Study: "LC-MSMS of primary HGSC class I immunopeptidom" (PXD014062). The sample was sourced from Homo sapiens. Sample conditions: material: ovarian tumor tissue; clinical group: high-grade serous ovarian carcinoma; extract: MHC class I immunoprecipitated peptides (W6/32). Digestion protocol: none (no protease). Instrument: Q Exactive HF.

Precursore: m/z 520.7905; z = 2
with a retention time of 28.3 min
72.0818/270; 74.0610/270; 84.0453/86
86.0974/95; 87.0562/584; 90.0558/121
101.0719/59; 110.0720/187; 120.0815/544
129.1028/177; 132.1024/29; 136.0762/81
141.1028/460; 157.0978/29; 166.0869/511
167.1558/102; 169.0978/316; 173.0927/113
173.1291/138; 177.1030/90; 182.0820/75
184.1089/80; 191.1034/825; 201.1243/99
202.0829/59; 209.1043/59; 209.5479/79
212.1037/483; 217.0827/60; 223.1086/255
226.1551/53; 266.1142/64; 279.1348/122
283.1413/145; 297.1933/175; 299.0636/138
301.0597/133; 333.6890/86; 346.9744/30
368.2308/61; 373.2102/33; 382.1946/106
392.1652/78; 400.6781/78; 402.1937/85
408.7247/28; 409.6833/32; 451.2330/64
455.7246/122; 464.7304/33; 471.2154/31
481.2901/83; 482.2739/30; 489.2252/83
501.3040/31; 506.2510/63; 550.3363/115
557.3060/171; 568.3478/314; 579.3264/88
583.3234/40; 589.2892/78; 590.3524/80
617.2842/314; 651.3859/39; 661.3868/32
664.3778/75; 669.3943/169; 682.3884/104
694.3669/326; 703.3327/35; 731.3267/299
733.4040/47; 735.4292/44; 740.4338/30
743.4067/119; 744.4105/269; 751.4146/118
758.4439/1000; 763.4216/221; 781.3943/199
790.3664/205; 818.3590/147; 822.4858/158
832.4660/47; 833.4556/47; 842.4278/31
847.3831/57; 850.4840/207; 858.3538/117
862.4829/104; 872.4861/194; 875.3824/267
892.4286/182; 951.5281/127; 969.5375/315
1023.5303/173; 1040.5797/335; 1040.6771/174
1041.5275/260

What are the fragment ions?
immonium V (72.0818) | immonium T (74.0610) | immonium N (87.0562) | y1 (90.0558) | a2 (141.1028) | b2 (169.0978) | y2-18 (173.0927) | y2 (191.1034) | b3-17 (266.1142) | b3 (283.1413) | int. PAK (297.1933) | int. PAKA (368.2308) | y4-18 (373.2102) | b5 (451.2330) | int. PAKATV (568.3478) | b6 (579.3264) | y6 (590.3524) | y7 (661.3868) | b8-18 (733.4040) | y8-18 (740.4338) | b8 (751.4146) | y8 (758.4439) | a9 (822.4858) | b9-18 (832.4660) | b9-17 (833.4556) | b9 (850.4840) | y9 (872.4861) | b10 (951.5281) | y10 (969.5375) | precursor (1040.5797)

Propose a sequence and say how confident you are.
APNPAKATVTA - firm, 99%

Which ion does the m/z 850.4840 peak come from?
The peak at m/z 850.4840 comes from b9, that is, the first 9 residues (APNPAKATV), charge 1+.

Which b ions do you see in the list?
b2, b3, b5, b6, b8, b9 and b10.

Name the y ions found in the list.
y1, y2, y6, y7, y8, y9 and y10.